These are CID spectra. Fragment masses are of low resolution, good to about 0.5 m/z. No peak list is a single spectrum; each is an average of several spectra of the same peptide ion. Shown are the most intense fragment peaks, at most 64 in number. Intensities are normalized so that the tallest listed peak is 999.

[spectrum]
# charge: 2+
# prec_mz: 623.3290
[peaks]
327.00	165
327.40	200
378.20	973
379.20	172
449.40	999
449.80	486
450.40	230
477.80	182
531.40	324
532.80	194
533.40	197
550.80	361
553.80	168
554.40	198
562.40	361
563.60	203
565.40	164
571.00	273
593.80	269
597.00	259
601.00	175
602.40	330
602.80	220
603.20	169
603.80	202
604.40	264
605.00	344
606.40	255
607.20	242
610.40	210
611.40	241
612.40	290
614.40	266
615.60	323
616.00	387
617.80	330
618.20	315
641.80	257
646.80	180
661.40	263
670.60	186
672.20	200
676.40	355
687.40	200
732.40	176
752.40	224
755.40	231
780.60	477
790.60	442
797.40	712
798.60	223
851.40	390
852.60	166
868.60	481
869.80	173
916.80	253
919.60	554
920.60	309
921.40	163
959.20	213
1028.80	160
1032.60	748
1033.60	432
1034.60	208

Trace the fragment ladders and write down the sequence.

Given a precursor m/z of 623.3290 and a charge of 2+, the neutral mass equals 1244.643 Da.

y ions, from the C-terminus, starting at water plus a proton (19.018):
y ion 378.20: +359.18 = residues not identified by this step
y ion 449.40: +71.20 = A
y ion 562.40: +113.00 = L/I
y ion 661.40: +99.00 = V
y ion 790.60: +129.20 = E
y ion 919.60: +129.00 = E
y ion 1032.60: +113.00 = L/I
Between the last y ion and the whole peptide (MH+): 213.05 = a gap that could be G + R, or N + V

b ladder from the N-terminus, baseline proton = 1.007:
b ion 327.40: +326.39 = maybe Y + Y
b ion 797.40: +470.00 = residues not identified by this step
b ion 868.60: +71.20 = A
b ion 1028.80: +160.20 = a gap that could be C + G
MH+ less water exceeds the last b ion by 198.84, corresponding to a gap that could be A + K/Q

That gives {213.05}LEEVLA{160.20}{198.84}; these steps do not settle the rest. I and L are not distinguished.

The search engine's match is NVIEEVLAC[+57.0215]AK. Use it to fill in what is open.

Gap 213.05 -> NV (213.111)
Gap 160.20 -> C[+57.0215] (160.031)
Gap 198.84 -> AK (199.132)
The peptide's calculated mass is 1244.643 Da.

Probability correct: 0.99
Matched peaks: 327.40 is b3+, 378.20 is y3+, 379.20 is y3+ isotope, 449.40 is y4+, 562.40 is y5+, 614.40 is precursor-H2O++, 661.40 is y6+, 790.60 is y7+, 797.40 is b7+, 798.60 is b7+ isotope, 868.60 is b8+, 919.60 is y8+, 920.60 is y8+ isotope, 1028.80 is b9+, 1032.60 is y9+, 1033.60 is y9+ isotope